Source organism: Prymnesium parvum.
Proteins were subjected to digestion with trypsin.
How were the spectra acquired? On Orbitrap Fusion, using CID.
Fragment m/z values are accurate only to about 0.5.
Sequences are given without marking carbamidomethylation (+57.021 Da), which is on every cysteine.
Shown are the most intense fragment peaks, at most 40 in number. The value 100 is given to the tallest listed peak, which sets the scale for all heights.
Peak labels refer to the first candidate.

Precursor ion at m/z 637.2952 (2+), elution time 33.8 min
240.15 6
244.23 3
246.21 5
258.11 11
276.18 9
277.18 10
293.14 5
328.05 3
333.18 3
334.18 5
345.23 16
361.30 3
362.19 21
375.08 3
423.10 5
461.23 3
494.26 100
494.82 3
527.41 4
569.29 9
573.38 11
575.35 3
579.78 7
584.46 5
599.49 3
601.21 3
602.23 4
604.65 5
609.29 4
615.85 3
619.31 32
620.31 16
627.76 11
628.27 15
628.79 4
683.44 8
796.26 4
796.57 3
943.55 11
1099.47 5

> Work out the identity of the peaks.
246.21 y2+ +AR
569.29 y5+ +GHE
683.44 y6+ +N
796.57 y7+ +L
943.55 y8+ +F
579.78 y10++ +SQ
1099.47 b10+
494.26 y4-H2O+
276.18 y5-H2O++
461.23 b4-NH3+
573.38 b5-H2O+
628.27 p-H2O++

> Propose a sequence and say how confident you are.
DSQFLNGHEAR [very high]

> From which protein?
Bile salt export pump (AB1Y20_022868, A0AB34JDX3), residues 694 to 704.